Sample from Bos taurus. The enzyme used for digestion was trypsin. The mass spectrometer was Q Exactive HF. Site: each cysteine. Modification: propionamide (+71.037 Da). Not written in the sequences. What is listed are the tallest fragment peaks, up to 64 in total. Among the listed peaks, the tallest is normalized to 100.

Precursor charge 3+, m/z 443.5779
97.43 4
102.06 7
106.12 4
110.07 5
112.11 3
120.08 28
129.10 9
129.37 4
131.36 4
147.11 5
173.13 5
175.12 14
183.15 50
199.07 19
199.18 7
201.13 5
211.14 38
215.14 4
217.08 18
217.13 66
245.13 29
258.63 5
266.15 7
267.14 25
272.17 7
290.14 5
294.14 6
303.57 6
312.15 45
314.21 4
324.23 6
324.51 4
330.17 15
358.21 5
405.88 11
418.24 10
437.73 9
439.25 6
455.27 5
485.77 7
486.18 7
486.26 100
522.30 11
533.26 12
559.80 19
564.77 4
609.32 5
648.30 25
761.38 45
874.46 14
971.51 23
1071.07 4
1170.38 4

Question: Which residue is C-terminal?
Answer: It is arginine (R).

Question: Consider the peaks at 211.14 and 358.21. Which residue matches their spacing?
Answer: Delta = 147.07; match: phenylalanine (F) (residue mass 147.07).

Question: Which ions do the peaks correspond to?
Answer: 175.12 y1 +R; 290.14 y2 +N[Deamidated]; 418.24 y3 +K; 533.26 y4 +D; 267.14 y4^2; 648.30 y5 +D; 761.38 y6 +I; 874.46 y7 +I; 437.73 y7^2; 971.51 y8 +P; 486.26 y8^2; 324.51 y8^3; 559.80 y9^2 +F; 405.88 y10^3 +P; 211.14 b2 +LP; 358.21 b3 +F; 455.27 b4 +P; 258.63 y4-NH3^2; 183.15 a2; 217.13 int PF-CO; 245.13 int PF; 324.23 int PII; 439.25 int PIID; 120.08 imm F

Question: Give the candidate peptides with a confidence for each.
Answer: LPFPIIDDKN[Deamidated]R
Estimated probability: 0.99
Lower-ranked matches: nothing close